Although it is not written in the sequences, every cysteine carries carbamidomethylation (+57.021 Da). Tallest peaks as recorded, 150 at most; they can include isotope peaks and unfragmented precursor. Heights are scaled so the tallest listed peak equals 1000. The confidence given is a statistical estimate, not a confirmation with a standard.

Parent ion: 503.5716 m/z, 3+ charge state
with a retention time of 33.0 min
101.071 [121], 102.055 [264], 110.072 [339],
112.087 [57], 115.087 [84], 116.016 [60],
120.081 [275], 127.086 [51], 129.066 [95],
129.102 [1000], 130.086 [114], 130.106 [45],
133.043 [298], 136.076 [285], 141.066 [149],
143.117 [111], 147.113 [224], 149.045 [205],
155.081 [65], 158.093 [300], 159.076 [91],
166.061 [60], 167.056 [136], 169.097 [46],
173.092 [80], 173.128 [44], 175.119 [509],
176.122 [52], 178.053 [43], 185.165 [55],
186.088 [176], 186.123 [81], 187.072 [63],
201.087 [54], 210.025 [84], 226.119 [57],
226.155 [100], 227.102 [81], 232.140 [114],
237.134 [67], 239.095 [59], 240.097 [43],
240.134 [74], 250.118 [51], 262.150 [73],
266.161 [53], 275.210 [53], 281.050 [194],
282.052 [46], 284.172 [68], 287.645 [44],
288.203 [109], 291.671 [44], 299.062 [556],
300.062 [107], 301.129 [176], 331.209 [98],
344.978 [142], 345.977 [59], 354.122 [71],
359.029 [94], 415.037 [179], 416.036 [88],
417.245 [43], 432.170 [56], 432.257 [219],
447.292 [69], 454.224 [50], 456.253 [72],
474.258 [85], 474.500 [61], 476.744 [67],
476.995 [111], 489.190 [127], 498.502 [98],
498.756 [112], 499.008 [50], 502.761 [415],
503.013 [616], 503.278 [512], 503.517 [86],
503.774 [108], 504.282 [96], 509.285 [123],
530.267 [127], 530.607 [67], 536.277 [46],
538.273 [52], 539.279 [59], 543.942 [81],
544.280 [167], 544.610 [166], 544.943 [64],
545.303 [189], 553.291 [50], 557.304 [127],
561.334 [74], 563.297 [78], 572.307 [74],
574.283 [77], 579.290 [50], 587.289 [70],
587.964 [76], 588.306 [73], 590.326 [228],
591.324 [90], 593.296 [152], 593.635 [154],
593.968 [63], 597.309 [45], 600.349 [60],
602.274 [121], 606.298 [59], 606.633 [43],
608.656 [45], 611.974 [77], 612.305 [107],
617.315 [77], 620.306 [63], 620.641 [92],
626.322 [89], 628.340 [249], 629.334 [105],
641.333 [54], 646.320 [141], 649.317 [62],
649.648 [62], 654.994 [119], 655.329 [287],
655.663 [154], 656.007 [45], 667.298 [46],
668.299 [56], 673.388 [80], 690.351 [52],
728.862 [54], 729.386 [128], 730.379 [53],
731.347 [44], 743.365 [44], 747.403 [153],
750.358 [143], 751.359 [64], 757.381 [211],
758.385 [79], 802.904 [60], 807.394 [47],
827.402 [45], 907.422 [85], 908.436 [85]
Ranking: {"FHM(ox)GICGENTAKK": "moderate, 80%", "FH(ox)MGICGENTAKK": "very weak, 5%"}
The fragments leave the site open.
Measured neutral mass: 1507.693 Da
Annotated peaks (best match): y1 (147.113) | y2 (275.210) | y4 (447.292) | y5 (561.334) | y7 (747.403) | y8 (907.422) | y8^2 (454.224) | y10^2 (539.279) | b3 (432.170) | b4 (489.190) | b5 (602.274) | y1-H2O (129.102) | y1-NH3 (130.086) | y7-H2O (729.386) | y7-NH3 (730.379) | y10-H2O^2 (530.267) | a5 (574.283) | immonium E (102.055) | immonium H (110.072) | immonium F (120.081) | immonium C(cam) (133.043) | y1-H2O 13C (130.106)

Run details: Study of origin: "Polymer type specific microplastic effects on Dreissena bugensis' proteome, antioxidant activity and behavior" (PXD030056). Organism(s): Dreissena rostriformis bugensis. The sample: material: digestive gland. Protease for the digest: trypsin. Recorded on Q Exactive HF-X.